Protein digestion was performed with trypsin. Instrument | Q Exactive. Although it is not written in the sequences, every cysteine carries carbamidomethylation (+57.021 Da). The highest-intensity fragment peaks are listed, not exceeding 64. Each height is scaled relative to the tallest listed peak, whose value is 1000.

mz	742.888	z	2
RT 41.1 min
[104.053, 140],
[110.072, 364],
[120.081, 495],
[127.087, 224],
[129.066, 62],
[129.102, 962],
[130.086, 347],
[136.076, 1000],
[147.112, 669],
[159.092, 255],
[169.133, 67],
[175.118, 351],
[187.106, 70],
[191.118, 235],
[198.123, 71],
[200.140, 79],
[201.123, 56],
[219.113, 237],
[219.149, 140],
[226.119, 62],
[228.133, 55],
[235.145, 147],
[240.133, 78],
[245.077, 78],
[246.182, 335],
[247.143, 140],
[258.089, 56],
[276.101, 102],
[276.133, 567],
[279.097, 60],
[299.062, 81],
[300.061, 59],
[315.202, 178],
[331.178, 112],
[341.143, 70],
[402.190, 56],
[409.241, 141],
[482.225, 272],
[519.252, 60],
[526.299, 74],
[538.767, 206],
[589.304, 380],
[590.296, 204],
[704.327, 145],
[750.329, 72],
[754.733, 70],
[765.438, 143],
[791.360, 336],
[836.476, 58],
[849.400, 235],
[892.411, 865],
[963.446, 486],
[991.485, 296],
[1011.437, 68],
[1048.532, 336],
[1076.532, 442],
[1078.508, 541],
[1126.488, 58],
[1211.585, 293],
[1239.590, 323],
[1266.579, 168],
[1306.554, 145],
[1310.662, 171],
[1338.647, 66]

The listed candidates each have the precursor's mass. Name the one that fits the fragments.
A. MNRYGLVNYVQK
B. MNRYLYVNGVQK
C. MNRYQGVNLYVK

The answer is MNRYQGVNLYVK, option C. Matched b and y ions by option: 3 for A, 3 for B and 12 for C.

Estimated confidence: 99%
Peak annotations: 104.053 immonium M, 129.102 y1-H2O, 130.086 y1-NH3, 136.076 immonium Y, 147.112 y1, 246.182 y2, 402.190 b3, 409.241 y3, 482.225 b8^2+, 538.767 b9^2+, 750.329 b6, 849.400 b7, 963.446 b8, 1048.532 a9, 1076.532 b9, 1239.590 b10, 1310.662 a11, 1338.647 b11